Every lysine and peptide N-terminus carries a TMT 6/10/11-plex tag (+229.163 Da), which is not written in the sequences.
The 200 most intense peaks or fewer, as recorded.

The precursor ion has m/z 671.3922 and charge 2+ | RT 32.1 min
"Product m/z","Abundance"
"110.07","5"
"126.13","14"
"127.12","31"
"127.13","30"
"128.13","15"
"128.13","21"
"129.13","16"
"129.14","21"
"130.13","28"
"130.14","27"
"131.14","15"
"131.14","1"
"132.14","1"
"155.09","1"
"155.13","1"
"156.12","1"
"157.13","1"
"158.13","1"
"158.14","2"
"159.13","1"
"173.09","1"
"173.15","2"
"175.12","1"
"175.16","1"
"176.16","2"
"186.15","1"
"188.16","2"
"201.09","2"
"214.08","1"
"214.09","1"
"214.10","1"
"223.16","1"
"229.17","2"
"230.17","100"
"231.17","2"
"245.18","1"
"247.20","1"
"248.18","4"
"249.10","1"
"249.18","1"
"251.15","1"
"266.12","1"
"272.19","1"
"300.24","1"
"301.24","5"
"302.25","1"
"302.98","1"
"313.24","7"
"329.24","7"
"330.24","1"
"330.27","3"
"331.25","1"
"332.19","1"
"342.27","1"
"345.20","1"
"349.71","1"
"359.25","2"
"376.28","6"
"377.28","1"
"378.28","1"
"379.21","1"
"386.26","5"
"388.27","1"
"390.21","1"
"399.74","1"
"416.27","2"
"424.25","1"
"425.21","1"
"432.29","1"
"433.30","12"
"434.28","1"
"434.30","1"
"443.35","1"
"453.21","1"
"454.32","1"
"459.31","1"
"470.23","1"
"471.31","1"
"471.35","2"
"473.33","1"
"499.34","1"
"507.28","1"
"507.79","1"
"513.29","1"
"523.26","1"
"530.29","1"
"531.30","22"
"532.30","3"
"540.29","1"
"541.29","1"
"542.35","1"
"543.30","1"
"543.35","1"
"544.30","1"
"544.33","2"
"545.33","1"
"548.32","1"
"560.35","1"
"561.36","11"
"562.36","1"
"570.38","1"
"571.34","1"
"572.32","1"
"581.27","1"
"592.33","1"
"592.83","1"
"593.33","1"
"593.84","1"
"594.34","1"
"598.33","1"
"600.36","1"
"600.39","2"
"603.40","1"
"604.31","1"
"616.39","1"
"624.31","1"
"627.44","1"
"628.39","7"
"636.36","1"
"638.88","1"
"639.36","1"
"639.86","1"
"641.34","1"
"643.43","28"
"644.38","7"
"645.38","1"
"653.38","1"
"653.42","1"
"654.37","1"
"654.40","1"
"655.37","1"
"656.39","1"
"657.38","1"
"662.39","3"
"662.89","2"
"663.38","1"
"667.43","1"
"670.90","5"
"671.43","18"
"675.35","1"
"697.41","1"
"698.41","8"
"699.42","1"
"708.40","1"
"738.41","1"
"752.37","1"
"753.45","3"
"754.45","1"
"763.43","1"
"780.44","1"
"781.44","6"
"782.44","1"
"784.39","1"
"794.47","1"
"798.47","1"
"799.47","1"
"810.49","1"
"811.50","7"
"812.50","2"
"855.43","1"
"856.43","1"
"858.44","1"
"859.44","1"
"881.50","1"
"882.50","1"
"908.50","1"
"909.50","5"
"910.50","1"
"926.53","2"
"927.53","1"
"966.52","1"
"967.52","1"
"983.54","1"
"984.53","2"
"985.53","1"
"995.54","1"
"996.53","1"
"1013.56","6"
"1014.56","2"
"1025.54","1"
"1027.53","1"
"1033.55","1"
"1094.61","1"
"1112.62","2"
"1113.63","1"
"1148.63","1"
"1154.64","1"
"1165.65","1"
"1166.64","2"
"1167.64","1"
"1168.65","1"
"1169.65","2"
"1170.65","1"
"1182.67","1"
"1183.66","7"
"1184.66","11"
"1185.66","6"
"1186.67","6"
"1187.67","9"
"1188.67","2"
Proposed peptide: VSDLHQGK
Match probability: 99%
Chemical formula: C53[13C]8H102N14[15N]2O17
Calculated mass: 1340.7818 Da
Precursor mass error: -8.9 ppm
Bonds covered: 7 of 7
Precursor neutral mass: 1340.770 Da
Identified fragments: imm H (110.07), reporter ion (126.13), reporter ion (127.12), reporter ion (127.13), reporter ion (128.13), reporter ion (128.13), reporter ion (129.13), reporter ion (129.14), reporter ion (130.13), reporter ion (130.14), reporter ion (131.14), reporter ion (131.14), reporter ion 13C (132.14), tag ion (230.17), tag ion 13C (231.17), a1 (301.24), a1 13C (302.25), b1 (329.24), b1 13C (330.24), y4++ (349.71), y1-NH3 (359.25), y1 (376.28), y1 13C (377.28), y1 13C2 (378.28), int LHQ (379.21), a2 (388.27), b2 (416.27), y2 (433.30), y2 13C (434.30), int SDLH (453.21), y7++ (507.28), y7++ 13C (507.79), b3-H2O (513.29), b3 (531.30), b3 13C (532.30), y3-H2O (543.35), y3-NH3 (544.33), y3-NH3 13C (545.33), y3 (561.36), y3 13C (562.36), a4 (616.39), b4 (644.38), b4 13C (645.38), p-H2O++ (662.39), y4 (698.41), y4 13C (699.42), a5 (753.45), a5 13C (754.45), b5-H2O (763.43), b5 (781.44), b5 13C (782.44), y5-NH3 (794.47), y5 (811.50), y5 13C (812.50), a6 (881.50), a6 13C (882.50), b6 (909.50), b6 13C (910.50), y6 (926.53), y6 13C (927.53), b7 (966.52), b7 13C (967.52), y7-H2O (995.54), y7-NH3 (996.53), y7 (1013.56), y7 13C (1014.56)

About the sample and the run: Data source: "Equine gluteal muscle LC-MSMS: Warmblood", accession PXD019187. The biological material was derived from Equus caballus. The study asks which molecular changes drive myofibrillar myopathy (MFM) in Warmblood horses. Gluteus medius biopsies from 5 MFM and 4 control Warmblood horses were profiled by TMT10 quantitative proteomics alongside a separate mRNA-seq dataset. Sample conditions: strain: Warmblood; material: gluteus medius muscle; mixed groups: myofibrillar myopathy and control horses in one TMT10 set; extract: RIPA buffer protein extract, tryptic peptides. Protein digestion was performed with trypsin. For these measurements the instrument was Q Exactive HF.